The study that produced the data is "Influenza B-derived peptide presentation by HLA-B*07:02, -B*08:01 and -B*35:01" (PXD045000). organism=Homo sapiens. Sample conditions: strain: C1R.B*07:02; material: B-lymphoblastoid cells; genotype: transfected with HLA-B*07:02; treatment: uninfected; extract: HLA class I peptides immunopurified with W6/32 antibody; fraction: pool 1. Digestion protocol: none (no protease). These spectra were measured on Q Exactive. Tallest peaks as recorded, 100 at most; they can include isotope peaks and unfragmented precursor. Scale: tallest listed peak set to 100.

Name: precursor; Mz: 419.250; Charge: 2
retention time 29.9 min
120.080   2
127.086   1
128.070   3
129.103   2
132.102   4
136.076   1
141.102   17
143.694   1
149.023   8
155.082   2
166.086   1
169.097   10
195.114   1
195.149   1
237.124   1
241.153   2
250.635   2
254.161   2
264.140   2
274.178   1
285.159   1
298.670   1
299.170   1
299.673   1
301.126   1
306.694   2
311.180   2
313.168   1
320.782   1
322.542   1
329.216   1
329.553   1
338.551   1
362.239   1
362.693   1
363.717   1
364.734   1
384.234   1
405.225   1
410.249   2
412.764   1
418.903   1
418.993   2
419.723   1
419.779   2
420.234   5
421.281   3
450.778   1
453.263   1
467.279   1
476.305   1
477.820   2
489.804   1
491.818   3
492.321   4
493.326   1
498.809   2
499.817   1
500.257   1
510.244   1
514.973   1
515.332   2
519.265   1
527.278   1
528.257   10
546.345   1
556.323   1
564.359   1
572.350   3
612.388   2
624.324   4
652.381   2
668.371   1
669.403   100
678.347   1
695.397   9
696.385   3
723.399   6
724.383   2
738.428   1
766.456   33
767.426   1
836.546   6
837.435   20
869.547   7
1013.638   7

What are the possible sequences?
APPGVRGAL, very likely; or PAPGQRVL, long shot

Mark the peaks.
669.403 y(7), 766.456 y(8), 141.102 a(2), 169.097 b(2), 132.102 y(1), 572.350 y(6), 652.381 y(7)-NH3, 410.249 precursor-H2O++, 515.332 y(5), 155.082 PG internal, 127.086 PG-CO internal, 195.114 PP internal, 384.234 VRGA internal